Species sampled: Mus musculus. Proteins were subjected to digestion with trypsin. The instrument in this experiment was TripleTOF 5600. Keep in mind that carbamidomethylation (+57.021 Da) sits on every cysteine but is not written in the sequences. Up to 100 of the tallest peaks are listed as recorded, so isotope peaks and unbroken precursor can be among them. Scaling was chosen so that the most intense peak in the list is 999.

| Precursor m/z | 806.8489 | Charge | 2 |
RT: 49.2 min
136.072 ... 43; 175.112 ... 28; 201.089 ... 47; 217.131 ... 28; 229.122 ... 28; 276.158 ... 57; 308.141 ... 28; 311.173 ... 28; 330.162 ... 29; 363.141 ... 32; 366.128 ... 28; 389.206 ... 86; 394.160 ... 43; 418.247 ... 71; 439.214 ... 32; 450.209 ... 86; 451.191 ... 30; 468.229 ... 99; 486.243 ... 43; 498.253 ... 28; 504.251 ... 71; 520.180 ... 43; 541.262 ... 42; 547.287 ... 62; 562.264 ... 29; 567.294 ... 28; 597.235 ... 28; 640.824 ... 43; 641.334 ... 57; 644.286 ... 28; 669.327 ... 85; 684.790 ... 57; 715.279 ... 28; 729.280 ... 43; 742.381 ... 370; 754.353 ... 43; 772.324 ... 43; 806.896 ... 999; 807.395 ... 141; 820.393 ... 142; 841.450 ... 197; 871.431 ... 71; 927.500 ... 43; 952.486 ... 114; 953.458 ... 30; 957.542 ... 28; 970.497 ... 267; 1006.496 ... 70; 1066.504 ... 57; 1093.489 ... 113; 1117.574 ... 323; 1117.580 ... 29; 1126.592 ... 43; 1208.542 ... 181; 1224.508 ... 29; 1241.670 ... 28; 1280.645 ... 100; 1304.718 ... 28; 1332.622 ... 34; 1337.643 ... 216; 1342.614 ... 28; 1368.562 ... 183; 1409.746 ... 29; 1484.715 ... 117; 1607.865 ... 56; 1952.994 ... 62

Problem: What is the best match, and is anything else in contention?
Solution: MLCDSWCIEAATR
Conf.: 99%

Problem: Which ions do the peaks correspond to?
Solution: y11 (1368.562); y10 (1208.542); y7 (820.393); y9 (1093.489); y4 (418.247); y8 (1006.496); y5 (547.287); y11++ (684.790); b4 (520.180)

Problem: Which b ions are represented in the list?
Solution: b4.

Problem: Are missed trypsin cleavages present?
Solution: None were missed.

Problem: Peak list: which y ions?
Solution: y4, y5, y7, y8, y9, y10 and y11.